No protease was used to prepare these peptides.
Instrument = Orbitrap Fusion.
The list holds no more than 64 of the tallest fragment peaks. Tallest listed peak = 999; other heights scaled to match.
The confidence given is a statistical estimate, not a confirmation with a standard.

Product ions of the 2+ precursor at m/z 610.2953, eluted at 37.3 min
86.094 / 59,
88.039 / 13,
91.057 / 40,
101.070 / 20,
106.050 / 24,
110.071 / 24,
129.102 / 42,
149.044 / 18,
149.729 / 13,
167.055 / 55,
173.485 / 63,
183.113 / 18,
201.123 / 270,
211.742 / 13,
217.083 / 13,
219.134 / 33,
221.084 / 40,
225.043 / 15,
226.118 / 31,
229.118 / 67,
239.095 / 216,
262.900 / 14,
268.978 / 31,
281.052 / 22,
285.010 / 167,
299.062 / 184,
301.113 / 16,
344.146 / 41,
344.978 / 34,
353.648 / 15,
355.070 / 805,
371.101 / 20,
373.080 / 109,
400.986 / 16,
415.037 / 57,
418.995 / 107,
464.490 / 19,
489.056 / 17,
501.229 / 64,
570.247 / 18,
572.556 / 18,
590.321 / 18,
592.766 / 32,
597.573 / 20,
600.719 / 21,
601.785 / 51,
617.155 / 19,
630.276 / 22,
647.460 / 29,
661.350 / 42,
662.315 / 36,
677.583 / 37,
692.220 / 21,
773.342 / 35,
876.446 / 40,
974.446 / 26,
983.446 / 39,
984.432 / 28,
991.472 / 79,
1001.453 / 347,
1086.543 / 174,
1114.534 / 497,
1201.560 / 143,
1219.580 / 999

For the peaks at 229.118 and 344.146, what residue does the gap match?
gap=115.028; residue=aspartate (D); residue mass=115.027

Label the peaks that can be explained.
106.050 (y1 +S), 219.134 (y2 +L), 590.321 (y5 +DKQ), 661.350 (y6 +A), 876.446 (y8 +TN), 991.472 (y9 +D), 229.118 (b2 +DL), 344.146 (b3 +D), 630.276 (b6 +TNA), 1001.453 (b9 +DKQ), 501.229 (b9^2), 1114.534 (b10 +L), 974.446 (y9-NH3), 1086.543 (y10-H2O), 983.446 (b9-H2O), 984.432 (b9-NH3), 88.039 (a1), 201.123 (a2), 601.785 (prec-NH3^2), 1219.580 (prec), 301.113 (internal NAD), 86.094 (imm(L/I)), 101.070 (imm(Q))

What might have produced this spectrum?
#1 DLDTNADKQLS | confident

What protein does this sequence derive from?
Protein S100-A9 (S100A9, P06702), residues 65 to 75.

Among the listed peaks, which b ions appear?
b2, b3, b6, b9 and b10.

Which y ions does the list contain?
y1, y2, y5, y6, y8 and y9.

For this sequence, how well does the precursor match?
Error in ppm: +2.7 (calculated m/z 610.2937).